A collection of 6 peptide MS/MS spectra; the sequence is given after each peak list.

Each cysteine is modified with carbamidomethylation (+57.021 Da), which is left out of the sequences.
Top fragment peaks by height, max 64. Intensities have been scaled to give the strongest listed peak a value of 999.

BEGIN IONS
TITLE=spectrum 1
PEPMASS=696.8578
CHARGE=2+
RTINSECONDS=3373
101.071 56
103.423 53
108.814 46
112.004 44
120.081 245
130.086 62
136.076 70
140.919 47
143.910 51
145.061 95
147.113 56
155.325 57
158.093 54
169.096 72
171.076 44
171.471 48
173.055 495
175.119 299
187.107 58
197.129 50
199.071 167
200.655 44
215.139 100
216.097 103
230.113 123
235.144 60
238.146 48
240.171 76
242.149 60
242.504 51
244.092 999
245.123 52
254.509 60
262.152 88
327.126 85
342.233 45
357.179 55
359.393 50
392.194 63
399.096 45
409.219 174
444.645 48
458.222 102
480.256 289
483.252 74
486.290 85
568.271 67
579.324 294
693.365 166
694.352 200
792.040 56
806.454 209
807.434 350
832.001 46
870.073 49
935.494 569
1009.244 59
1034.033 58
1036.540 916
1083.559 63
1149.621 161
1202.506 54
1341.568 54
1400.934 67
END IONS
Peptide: DGALTQLN[Deamidated]VAFSR (98%)
Protein: NADPH--cytochrome P450 reductase (POR, P16435) | Location: 585-597 | Organism: Homo sapiens | Observed mass: 1391.701 Da
Fragment assignments: 175.119 y1+, 262.152 y2+, 409.219 y3+, 480.256 y4+, 579.324 y5+, 694.352 y6+, 807.434 y7+, 935.494 y8+, 1036.540 y9+, 1149.621 y10+, 173.055 b2+, 244.092 b3+, 357.179 b4+, 458.222 b5+, 158.093 y1-NH3+, 245.123 y2-NH3+, 392.194 y3-NH3+, 568.271 b6-H2O+, 145.061 a2+, 216.097 a3+, 197.129 internal-LT-H2O, 215.139 internal-LT, 230.113 internal-TQ, 242.149 internal-QL, 101.071 imm. Q, 120.081 imm. F

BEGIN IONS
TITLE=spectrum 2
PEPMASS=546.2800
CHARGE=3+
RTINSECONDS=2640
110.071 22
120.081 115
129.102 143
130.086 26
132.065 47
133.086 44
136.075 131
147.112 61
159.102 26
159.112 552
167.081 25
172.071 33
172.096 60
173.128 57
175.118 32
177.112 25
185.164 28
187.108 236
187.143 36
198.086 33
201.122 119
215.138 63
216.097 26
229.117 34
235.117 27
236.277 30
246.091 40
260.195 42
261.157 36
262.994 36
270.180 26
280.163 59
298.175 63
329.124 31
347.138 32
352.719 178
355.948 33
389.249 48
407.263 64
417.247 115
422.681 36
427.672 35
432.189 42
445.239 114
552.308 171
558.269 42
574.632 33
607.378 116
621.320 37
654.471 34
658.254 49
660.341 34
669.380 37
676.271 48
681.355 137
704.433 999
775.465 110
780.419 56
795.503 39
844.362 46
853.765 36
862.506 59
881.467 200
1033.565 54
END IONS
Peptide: SVMNTAGNSAPSLFLK (99%)
Protein: CCR4-NOT transcription complex subunit 10 (CNOT10, Q9H9A5) | Location: 241-256 | Organism: Homo sapiens | Observed mass: 1635.818 Da
Fragment assignments: 147.112 y1+, 260.195 y2+, 407.263 y3+, 607.378 y5+, 704.433 y6+, 352.719 y6++, 775.465 y7+, 862.506 y8+, 1033.565 y10+, 660.341 y13++, 187.108 b2+, 432.189 b4+, 129.102 y1-H2O+, 130.086 y1-NH3+, 844.362 b9-H2O+, 159.112 a2+, 172.071 internal-GN, 173.128 internal-SL-CO, 198.086 internal-NT-H2O, 201.122 internal-SL, 216.097 internal-NT, 246.091 internal-MN, 261.157 internal-LF, 280.163 internal-PSL-H2O, 298.175 internal-PSL, 329.124 internal-MNT-H2O, 347.138 internal-MNT, 445.239 internal-PSLF, 120.081 imm. F

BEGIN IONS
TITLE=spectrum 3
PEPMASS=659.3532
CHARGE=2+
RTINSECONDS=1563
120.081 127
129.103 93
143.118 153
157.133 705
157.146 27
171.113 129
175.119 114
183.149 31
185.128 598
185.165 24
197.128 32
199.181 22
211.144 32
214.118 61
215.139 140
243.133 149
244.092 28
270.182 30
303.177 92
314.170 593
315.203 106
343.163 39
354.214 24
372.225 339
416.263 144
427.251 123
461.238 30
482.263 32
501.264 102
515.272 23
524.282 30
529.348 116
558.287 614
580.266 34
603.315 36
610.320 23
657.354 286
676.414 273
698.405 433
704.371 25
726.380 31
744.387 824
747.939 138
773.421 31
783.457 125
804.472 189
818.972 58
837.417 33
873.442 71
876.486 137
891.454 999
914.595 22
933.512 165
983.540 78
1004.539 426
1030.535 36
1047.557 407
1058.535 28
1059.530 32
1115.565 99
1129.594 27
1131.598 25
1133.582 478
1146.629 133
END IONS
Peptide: AIELFSVGQ[Deamidated]GPAK (99%)
Protein: Glycylpeptide N-tetradecanoyltransferase 1 (NMT1, P30419) | Location: 95-107 | Organism: Homo sapiens | Observed mass: 1316.692 Da
Fragment assignments: 315.203 y3+, 372.225 y4+, 501.264 y5+, 558.287 y6+, 657.354 y7+, 744.387 y8+, 891.454 y9+, 1004.539 y10+, 1133.582 y11+, 185.128 b2+, 314.170 b3+, 427.251 b4+, 129.103 y1-H2O+, 354.214 y4-H2O+, 726.380 y8-H2O+, 873.442 y9-H2O+, 1115.565 y11-H2O+, 157.133 a2+, 215.139 internal-IE-CO, 243.133 internal-IE, 244.092 internal-GQ[Deamidated]G, 343.163 internal-VGQ[Deamidated]G, 120.081 imm. F

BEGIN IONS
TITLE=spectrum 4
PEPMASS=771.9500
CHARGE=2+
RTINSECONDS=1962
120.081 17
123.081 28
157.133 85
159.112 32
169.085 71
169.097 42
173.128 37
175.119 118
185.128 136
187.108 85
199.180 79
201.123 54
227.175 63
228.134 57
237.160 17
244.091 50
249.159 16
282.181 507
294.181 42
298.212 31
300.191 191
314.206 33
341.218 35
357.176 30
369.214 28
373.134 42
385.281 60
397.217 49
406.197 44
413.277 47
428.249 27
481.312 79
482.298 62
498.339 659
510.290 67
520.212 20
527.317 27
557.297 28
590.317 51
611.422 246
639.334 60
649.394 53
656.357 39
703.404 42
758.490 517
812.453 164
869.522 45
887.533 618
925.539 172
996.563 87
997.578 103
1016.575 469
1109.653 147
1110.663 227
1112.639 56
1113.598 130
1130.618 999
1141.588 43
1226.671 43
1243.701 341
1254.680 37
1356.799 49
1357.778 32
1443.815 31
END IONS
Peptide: VSLLNEQ[Deamidated]FLPLIR (99%)
Protein: HEAT repeat-containing protein 1 (HEATR1, Q9H583) | Location: 418-430 | Organism: Homo sapiens | Observed mass: 1541.885 Da
Fragment assignments: 175.119 y1+, 498.339 y4+, 611.422 y5+, 758.490 y6+, 887.533 y7+, 1016.575 y8+, 1130.618 y9+, 1243.701 y10+, 1443.815 y12+, 187.108 b2+, 300.191 b3+, 413.277 b4+, 527.317 b5+, 656.357 b6+, 481.312 y4-NH3+, 1113.598 y9-NH3+, 557.297 y9-NH3++, 1226.671 y10-NH3+, 169.097 b2-H2O+, 282.181 b3-H2O+, 510.290 b5-NH3+, 639.334 b6-NH3+, 159.112 a2+, 385.281 a4+, 173.128 internal-SL-CO, 199.180 internal-LL-CO, 201.123 internal-SL, 227.175 internal-LL, 228.134 internal-LN, 244.091 internal-NE, 314.206 internal-SLL, 341.218 internal-LLN, 357.176 internal-LNE, 373.134 internal-NEQ[Deamidated], 428.249 internal-SLLN, 120.081 imm. F

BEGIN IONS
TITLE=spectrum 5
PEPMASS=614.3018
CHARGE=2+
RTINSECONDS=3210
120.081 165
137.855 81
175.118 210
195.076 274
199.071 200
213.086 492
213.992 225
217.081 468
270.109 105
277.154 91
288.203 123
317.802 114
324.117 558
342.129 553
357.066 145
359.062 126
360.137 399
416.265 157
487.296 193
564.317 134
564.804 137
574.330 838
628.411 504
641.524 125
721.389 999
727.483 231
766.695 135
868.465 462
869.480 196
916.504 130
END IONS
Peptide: [Acetyl]-TSEFFSAQLR (99%)
Protein: Glutathione hydrolase light chain 1 (GGTLC1, Q9BX51) | Location: 2-11 | Organism: Homo sapiens | Observed mass: 1226.589 Da
Fragment assignments: 175.118 y1+, 288.203 y2+, 416.265 y3+, 487.296 y4+, 574.330 y5+, 721.389 y6+, 868.465 y7+, 360.137 b3+, 213.086 b2-H2O+, 342.129 b3-H2O+, 199.071 internal-SE-H2O, 217.081 internal-SE, 120.081 imm. F

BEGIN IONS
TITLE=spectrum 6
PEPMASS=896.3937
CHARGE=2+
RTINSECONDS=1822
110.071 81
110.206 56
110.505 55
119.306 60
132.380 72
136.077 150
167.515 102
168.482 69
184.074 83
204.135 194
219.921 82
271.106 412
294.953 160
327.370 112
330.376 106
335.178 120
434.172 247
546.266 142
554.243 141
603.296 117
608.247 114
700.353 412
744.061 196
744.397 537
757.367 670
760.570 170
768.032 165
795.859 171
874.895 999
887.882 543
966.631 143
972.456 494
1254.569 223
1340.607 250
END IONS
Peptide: [Carbamyl]-SASYSSGHSQGPGPNMGK (99%)
Protein: Apelin receptor (APLNR, P35414) | Location: 343-360 | Organism: Homo sapiens | Observed mass: 1790.773 Da
Fragment assignments: 204.135 y2+, 335.178 y3+, 546.266 y5+, 603.296 y6+, 700.353 y7+, 757.367 y8+, 972.456 y10+, 1340.607 y14+, 795.859 y16++, 184.074 b2-H2O+, 271.106 b3-H2O+, 434.172 b4-H2O+, 887.882 precursor-NH3++, 554.243 internal-PGPNMG, 110.071 imm. H, 136.077 imm. Y

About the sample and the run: The sample analysed here came from Homo sapiens. The protease used was trypsin. Fragmentation was carried out by HCD.